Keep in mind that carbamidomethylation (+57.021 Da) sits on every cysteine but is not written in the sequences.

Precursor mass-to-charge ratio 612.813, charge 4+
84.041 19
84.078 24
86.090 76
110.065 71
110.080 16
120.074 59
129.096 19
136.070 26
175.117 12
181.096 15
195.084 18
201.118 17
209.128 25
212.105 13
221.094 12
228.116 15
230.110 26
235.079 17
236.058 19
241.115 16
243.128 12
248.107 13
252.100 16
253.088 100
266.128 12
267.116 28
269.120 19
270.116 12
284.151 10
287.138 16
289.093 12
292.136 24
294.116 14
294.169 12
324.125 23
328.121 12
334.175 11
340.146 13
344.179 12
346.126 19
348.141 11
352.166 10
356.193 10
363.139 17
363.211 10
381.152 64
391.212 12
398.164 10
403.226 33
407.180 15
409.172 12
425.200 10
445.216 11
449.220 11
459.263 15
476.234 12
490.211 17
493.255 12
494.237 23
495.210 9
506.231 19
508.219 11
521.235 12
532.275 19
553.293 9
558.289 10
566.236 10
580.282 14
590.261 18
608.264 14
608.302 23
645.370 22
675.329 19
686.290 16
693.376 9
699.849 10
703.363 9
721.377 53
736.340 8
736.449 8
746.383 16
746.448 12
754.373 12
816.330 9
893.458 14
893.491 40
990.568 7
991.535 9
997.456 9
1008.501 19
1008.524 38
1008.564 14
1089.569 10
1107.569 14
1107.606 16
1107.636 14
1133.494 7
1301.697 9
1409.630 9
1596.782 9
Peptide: DHQINLIDTPGHVDFTIEVER (very strong, 99%)
Modified residues: none
Chemical formula: C107H166N30O36
Explained intensity: 37%
From protein: Elongation factor G (fusA, P56002)
Residues: 74-94
Protein's organism: Helicobacter pylori
Neutral mass: 2447.223 Da
Order not shown by the fragments: D1-H2, I7-T9, G11-H12, V19-E20
Marked peaks: 175.12 y1, 403.23 y3, 532.28 y4, 645.37 y5, 746.38 y6, 893.46 y7, 1008.50 y8, 1107.57 y9, 1301.70 y11, 699.85 y12^2+, 253.09 b2, 381.15 b3, 494.24 b4, 608.26 b5, 721.38 b6, 287.14 y2-NH3, 1089.57 y9-H2O, 1596.78 y14-H2O, 235.08 b2-H2O, 363.14 b3-H2O, 476.23 b4-H2O, 590.26 b5-H2O, 703.36 b6-H2O, 352.17 b6-H2O^2+, 580.28 a5, 693.38 a6, 608.30 prec-H2O^4+, 292.14 int. PGH, 344.18 int. TIE, 356.19 int. QIN, 391.21 int. PGHV, 493.26 int. HQIN, 506.23 int. PGHVD

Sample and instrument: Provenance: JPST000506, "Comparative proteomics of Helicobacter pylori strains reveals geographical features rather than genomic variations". Experimental condition: organism: Helicobacter pylori. Proteolytic enzyme: trypsin.